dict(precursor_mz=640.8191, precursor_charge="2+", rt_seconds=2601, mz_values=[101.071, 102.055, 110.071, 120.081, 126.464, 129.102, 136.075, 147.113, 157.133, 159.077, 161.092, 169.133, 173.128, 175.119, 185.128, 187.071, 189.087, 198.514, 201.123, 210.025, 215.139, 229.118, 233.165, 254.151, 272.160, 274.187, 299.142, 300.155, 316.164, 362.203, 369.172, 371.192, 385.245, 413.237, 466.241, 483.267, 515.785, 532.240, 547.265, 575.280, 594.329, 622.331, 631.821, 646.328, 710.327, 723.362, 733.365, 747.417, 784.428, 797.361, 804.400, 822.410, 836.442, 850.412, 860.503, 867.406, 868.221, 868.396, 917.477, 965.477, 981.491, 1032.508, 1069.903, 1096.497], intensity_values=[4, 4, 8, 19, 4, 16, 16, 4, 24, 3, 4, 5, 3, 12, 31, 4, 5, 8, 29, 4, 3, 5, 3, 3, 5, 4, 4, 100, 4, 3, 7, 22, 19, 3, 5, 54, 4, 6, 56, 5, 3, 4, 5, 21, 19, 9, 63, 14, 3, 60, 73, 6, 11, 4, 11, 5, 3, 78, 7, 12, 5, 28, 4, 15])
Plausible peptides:
1. IADIASYPAGM(+15.99)R [0.99]
Chemical formula: C55H89N15O18S; Theoretical neutral mass: 1279.6231 Da; Error: +0.4 ppm; Cleavages seen: 7 of 11; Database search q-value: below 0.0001; Protein: Uncharacterized protein (SMACR_08187, A0A8S8ZLK3); Residues: 461-472; Organism: Sordaria macrospora; Neutral mass: 1279.624 Da; Residues the ladder does not order: I1-A2, P8-M11
Matched peaks:
300.155,b3
868.396,y8
804.400,y8-CH4SO
733.365,y7-CH4SO
797.361,y7
547.265,y5
483.267,y5-CH4SO
185.128,b2
201.123,int(DI-CO)
1032.508,y10-CH4SO
157.133,a2
371.192,int(ADIA)
646.328,y6-CH4SO
710.327,y6
385.245,a4
136.075,imm. Y
1096.497,y10
175.119,y1
917.477,y9-CH4SO
272.160,a3
229.118,int(DI)
187.071,int(AD)
159.077,int(AS)
413.237,b4

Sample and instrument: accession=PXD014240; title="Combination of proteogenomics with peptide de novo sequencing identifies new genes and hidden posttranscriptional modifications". This sample is of Sordaria macrospora origin. The sample: strain: R19027 (wild type); genotype: wild type; genome: PRJNA391581; material: mycelium; time: 7 days; medium: BMM liquid medium; method: trypsin digestion, pH 8. Proteins were digested with trypsin.